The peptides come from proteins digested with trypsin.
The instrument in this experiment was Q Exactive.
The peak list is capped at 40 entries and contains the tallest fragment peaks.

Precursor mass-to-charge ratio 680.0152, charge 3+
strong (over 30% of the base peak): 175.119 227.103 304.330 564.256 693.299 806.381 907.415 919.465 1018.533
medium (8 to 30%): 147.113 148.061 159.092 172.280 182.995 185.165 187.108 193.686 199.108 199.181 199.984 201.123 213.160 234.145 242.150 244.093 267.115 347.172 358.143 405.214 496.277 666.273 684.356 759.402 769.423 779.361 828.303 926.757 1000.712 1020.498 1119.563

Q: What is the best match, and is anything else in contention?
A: DSKGDYLQIVILENMSGR
Confidence in the match: 99%

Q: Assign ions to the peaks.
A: y1 (175.119) | y5 (564.256) | y6 (693.299) | y7 (806.381) | y8 (919.465) | y9 (1018.533) | b6 (666.273) | b7 (779.361) | b8 (907.415) | b9 (1020.498) | b10 (1119.563) | int. IV-CO (185.165) | int. IV (213.160) | int. LQ (242.150) | int. EN (244.093) | int. YLQ (405.214)